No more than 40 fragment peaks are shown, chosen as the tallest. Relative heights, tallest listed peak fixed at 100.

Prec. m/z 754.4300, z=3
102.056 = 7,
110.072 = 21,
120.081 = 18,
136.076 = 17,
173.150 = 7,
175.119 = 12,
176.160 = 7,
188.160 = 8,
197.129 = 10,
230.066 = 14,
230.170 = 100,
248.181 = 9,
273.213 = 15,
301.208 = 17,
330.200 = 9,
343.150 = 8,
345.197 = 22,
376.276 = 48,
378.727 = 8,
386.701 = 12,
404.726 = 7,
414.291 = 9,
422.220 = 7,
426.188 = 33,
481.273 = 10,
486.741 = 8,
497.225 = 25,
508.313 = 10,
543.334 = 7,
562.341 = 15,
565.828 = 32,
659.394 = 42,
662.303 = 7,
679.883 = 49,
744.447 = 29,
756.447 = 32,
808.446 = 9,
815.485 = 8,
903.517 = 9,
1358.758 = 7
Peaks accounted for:
y1 +K[+229.1629]: 376.276
y3 +GE: 562.341
y4 +P: 659.394
y4²⁺: 330.200
y5 +P: 756.447
y5²⁺: 378.727
y6 +F: 903.517
b1 +[+229.1629]-A: 301.208
b2 +L: 414.291
b3 +E: 543.334
b5²⁺ +K[+229.1629]D: 508.313
b6²⁺ +D: 565.828
b8 +LD: 1358.758
b8²⁺: 679.883
a1: 273.213
E immonium: 102.056
F immonium: 120.081
intact tag: 230.170
Potential peptides:
#1 [+229.1629]-ALEK[+229.1629]DDLDFPPGEK[+229.1629]: 99%
Cleavages seen: 10 of 13
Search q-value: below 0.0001
Source protein: SH3 and cysteine-rich domain-containing protein 3 (Stac3, Q8BZ71)
Neutral mass: 2260.268 Da

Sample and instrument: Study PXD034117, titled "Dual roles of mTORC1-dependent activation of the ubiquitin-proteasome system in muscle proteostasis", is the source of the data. Source species: Mus musculus. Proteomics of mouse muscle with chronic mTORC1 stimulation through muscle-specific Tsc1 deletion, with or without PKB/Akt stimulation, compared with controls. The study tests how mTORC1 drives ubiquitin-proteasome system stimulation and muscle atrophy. Recorded for this sample: material: skeletal muscle. Digestion protease: trypsin. Instrument of acquisition: Q Exactive HF.